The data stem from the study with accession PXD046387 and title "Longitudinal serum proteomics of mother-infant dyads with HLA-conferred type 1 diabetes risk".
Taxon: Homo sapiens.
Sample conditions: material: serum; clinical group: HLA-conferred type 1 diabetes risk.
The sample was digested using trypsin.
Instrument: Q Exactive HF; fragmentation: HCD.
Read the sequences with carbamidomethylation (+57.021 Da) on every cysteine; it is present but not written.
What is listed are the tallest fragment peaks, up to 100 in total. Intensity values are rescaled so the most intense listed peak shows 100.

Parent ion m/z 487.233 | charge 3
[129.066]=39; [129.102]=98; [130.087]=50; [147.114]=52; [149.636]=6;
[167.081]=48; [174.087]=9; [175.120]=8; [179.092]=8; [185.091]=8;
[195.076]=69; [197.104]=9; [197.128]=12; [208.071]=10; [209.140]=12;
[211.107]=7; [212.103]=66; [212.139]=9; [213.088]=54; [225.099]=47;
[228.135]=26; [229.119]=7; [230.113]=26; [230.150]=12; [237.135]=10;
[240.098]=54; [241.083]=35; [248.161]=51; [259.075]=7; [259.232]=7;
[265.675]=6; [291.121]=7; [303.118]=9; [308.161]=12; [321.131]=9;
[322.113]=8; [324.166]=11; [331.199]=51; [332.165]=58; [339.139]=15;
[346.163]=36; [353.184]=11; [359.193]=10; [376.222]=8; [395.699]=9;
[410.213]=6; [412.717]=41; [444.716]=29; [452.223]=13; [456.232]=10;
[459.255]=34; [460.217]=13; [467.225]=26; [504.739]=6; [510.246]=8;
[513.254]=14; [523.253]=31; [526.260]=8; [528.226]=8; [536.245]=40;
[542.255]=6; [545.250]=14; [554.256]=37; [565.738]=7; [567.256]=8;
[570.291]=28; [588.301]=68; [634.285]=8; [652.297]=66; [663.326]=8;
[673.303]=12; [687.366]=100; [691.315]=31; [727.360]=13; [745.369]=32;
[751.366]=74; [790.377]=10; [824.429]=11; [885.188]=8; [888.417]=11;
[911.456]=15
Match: QEINSHVEM[+15.9949]QTK
Certainty: 99%
Close rivals: none close
Chemical formula: C59H98N18O23S; Calculated monoisotopic mass: 1458.6773 Da; Explained intensity: 60%; Backbone bonds with an ion: 8 of 11; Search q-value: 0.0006; Source protein: Thyroxine-binding globulin (SERPINA7, P05543); Protein positions: 171-182; Organism: Homo sapiens; Precursor neutral mass: 1458.677 Da
Interpreted peaks:
  687.366 y6-CH4SO
  129.102 y1-H2O
  751.366 y6
  588.301 y5-CH4SO
  652.297 y5
  240.098 b2-H2O
  147.114 y1
  248.161 y2
  130.087 y1-NH3
  412.717 y7-CH4SO++
  536.245 y9-H2O++
  554.256 b5-H2O
  346.163 b6-H2O++
  241.083 b2-NH3
  459.255 y4-CH4SO
  523.253 y4
  691.315 b6-H2O
  444.716 y7++
  467.225 b4-H2O
  230.113 a2
  339.139 int NSH
  911.456 y8-CH4SO
  513.254 y9-CH4SO++
  545.250 y9++
  452.223 int INSH
  460.217 b8-H2O++
  230.150 y2-H2O
  353.184 b3-H2O
  888.417 y7
  824.429 y7-CH4SO
  324.166 int SHV
  790.377 b7-H2O
  359.193 y3-NH3
  395.699 b7-H2O++
  321.131 int NSH-H2O
  634.285 y5-H2O
  376.222 y3